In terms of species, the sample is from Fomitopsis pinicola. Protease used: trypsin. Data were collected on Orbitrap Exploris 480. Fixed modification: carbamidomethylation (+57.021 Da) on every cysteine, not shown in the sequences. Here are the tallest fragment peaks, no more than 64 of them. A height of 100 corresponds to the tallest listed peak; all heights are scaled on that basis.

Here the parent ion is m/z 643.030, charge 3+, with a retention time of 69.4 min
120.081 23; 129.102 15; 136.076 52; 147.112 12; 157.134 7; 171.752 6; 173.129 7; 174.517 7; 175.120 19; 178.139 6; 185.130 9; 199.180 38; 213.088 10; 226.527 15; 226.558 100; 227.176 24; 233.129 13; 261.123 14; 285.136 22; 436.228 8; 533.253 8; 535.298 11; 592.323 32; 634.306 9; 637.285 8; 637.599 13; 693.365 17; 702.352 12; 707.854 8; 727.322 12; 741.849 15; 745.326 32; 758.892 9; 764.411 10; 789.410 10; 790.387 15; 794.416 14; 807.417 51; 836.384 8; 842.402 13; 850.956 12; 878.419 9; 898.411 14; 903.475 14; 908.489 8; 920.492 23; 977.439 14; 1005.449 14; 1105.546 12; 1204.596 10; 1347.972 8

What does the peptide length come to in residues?
18 residues long.

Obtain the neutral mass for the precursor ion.
Applying (m/z − 1.00728) × 3 yields 1926.068 Da.

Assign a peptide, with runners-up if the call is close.
ILIALAQVKDVEDGVSEK, almost certain, 99%

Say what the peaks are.
147.112 -> y1; 634.306 -> y6; 977.439 -> y9; 1105.546 -> y10; 1204.596 -> y11; 702.352 -> y13²⁺; 758.892 -> y14²⁺; 794.416 -> y15²⁺; 850.956 -> y16²⁺; 227.176 -> b2; 129.102 -> y1-H2O; 745.326 -> y7-H2O; 199.180 -> a2
Probable second peptide in the scan: FHTFPDPYLNTGVNFR [z=3] - 175.120 -> y1; 285.136 -> b2; 436.228 -> y3; 533.253 -> b4; 535.298 -> y4; 592.323 -> y5; 693.365 -> y6; 920.492 -> y8; 1005.449 -> b8